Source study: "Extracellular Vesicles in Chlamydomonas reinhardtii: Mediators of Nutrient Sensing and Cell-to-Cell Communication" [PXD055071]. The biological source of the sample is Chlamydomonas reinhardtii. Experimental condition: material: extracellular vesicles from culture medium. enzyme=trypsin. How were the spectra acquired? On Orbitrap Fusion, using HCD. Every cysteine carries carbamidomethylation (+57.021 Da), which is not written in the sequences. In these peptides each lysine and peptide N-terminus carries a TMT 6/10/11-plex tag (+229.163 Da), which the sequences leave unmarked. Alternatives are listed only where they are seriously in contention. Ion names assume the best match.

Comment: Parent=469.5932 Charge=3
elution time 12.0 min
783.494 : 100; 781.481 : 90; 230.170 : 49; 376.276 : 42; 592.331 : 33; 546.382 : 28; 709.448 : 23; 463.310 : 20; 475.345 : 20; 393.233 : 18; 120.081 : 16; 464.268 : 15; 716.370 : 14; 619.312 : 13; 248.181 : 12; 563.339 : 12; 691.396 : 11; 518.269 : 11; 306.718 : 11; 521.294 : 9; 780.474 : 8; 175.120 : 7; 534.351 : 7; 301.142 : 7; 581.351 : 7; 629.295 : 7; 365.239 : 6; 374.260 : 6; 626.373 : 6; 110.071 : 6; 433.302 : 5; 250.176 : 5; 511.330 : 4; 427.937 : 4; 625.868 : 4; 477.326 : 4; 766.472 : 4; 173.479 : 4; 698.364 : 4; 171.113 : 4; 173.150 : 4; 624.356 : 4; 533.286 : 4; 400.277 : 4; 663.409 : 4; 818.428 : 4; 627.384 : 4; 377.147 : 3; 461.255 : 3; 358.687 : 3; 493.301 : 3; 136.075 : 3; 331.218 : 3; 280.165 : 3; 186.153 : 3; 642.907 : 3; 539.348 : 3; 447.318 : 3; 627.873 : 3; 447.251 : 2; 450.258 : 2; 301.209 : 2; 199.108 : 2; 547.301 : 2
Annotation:
  136.08 immonium Y
  175.12 y1
  230.17 whole tag
  358.69 y8++
  365.24 a1
  393.23 b1
  450.26 b2
  461.26 y5
  493.30 a3
  518.27 y6
  521.29 b3
  592.33 b4
  619.31 y7
  691.40 b5
  698.36 y8-H2O
  716.37 y8
Leading candidate: YGAAVPTGGATGR
Match probability: 0.99
Modifications: only the fixed ones | Elemental formula: C58[13C]4H100N17[15N]O19 | Monoisotopic mass: 1405.7517 Da | Bond coverage: 9 of 12 | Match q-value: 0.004 | Protein match: SRCR domain-containing protein (CHLRE_10g420850v5, A0A2K3D963)